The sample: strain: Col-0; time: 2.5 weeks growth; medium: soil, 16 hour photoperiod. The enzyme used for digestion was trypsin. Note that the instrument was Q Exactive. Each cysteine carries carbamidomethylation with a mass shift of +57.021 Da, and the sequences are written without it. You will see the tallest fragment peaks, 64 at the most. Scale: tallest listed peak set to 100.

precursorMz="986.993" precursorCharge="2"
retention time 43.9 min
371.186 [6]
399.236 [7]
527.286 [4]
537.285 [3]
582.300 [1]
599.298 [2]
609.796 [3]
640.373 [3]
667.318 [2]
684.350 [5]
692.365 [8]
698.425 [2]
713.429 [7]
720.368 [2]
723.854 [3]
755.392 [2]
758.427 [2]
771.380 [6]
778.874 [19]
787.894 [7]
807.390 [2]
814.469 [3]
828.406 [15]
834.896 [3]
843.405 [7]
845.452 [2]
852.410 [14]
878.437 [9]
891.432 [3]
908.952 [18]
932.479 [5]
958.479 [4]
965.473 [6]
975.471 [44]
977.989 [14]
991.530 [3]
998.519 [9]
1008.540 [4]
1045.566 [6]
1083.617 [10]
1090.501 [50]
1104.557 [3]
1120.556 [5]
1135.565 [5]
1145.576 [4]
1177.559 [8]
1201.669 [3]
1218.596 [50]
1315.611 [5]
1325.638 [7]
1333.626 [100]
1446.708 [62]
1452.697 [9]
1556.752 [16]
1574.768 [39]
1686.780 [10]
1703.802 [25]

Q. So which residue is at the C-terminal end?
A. Arginine, i.e. R.

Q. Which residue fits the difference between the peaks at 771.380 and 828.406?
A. Gap: 57.026 | Match: glycine (G) | Residue mass: 57.021

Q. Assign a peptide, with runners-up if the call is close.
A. GVLEQIDKDFGSFTNFR, probability 99%

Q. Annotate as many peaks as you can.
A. {"b5": 527.286, "y4": 537.285, "y10^2": 609.796, "b6": 640.373, "y11^2": 667.318, "y5": 684.350, "y12^2": 723.854, "b7": 755.392, "y6": 771.380, "y13-H2O^2": 778.874, "y13^2": 787.894, "y7": 828.406, "y14-H2O^2": 843.405, "y14^2": 852.410, "b16-NH3^2": 891.432, "y15^2": 908.952, "y16^2": 958.479, "y8": 975.471, "parent-H2O^2": 977.989, "b9": 998.519, "y9": 1090.501, "b10": 1145.576, "y10": 1218.596, "y11-H2O": 1315.611, "y11": 1333.626, "y12": 1446.708, "y13-H2O": 1556.752, "y13": 1574.768, "y14-NH3": 1686.780, "y14": 1703.802}

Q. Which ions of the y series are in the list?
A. y4, y5, y6, y7, y8, y9, y10, y11, y12, y13, y14, y15 and y16.

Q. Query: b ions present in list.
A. b5, b6, b7, b9 and b10.

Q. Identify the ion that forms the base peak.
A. The ion at m/z 1333.626 is y11, corresponding to the last 11 residues (DKDFGSFTNFR), charge 1+.